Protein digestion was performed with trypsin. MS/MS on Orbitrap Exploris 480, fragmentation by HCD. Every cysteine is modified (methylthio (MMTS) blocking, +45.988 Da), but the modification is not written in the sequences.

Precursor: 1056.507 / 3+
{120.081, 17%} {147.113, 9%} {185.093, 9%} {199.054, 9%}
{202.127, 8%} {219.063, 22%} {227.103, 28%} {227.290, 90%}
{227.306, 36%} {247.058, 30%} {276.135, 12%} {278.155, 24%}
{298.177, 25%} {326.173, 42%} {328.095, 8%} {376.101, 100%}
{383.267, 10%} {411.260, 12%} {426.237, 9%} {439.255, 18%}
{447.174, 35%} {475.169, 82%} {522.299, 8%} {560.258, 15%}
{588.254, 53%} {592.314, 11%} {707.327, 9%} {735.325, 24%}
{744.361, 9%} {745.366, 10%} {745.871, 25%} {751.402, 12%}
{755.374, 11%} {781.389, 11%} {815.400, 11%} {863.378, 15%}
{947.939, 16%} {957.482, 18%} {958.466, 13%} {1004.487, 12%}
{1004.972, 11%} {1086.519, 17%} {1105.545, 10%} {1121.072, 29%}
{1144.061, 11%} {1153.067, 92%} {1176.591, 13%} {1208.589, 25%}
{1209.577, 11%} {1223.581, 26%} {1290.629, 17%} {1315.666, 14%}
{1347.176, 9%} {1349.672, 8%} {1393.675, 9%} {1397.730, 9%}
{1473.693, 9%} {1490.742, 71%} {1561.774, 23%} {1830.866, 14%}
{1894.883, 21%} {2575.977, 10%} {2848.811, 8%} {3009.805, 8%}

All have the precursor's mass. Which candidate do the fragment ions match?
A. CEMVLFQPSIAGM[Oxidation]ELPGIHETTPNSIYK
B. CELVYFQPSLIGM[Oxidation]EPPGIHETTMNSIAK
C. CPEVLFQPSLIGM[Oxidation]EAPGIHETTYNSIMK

It's C: CPEVLFQPSLIGM[Oxidation]EAPGIHETTYNSIMK. Matches (b and y ions) = 1 for A, 1 for B and 24 for C.

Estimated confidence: almost certain
Matched peaks:
120.081 → F immonium
147.113 → y1+
185.093 → internal PS
219.063 → a2+
227.103 → internal PE
247.058 → b2+
276.135 → internal FQ
278.155 → y2+
298.177 → internal PSL
326.173 → internal PEV
376.101 → b3+
411.260 → internal PSLI
426.237 → internal QPSL
439.255 → internal PEVL
447.174 → a4+
475.169 → b4+
560.258 → a5+
588.254 → b5+
592.314 → y5+
707.327 → a6+
735.325 → b6+
745.871 → y13++
755.374 → y6+
781.389 → y14++
863.378 → b7+
947.939 → y17++
957.482 → y8+
1004.487 → y18++
1086.519 → y9+
1121.072 → y21-CH4SO++
1144.061 → y21-H2O++
1153.067 → y21++
1208.589 → y22-NH3++
1223.581 → y10+
1290.629 → y23++
1347.176 → y24++
1393.675 → y12+
1490.742 → y13+
1561.774 → y14+
1830.866 → y17-CH4SO+
1894.883 → y17+